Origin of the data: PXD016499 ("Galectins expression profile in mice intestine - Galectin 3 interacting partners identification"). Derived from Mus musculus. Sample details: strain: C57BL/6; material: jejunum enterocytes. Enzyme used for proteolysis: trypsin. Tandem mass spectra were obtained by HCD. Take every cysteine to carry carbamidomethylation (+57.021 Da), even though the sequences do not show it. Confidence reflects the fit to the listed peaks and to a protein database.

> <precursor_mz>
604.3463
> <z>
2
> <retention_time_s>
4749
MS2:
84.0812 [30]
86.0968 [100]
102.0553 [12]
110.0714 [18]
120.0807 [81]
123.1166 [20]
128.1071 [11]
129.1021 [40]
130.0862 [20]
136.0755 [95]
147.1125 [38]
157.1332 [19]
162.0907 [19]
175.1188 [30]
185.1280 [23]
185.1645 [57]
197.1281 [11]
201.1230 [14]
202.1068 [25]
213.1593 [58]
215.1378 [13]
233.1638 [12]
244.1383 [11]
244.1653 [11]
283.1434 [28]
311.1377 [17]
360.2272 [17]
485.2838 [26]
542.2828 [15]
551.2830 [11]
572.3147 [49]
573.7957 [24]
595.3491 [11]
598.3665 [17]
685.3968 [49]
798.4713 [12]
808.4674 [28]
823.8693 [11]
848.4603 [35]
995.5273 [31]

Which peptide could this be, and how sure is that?
VLFYISPVNR
Estimated confidence: 99%

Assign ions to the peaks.
* 86.0968 = imm L/I
* 120.0807 = imm F
* 136.0755 = imm Y
* 175.1188 = y1
* 185.1645 = a2
* 197.1281 = internal PV
* 201.1230 = internal IS
* 213.1593 = b2
* 283.1434 = internal FY-28
* 311.1377 = internal FY
* 360.2272 = b3
* 485.2838 = y4
* 572.3147 = y5
* 685.3968 = y6
* 848.4603 = y7
* 995.5273 = y8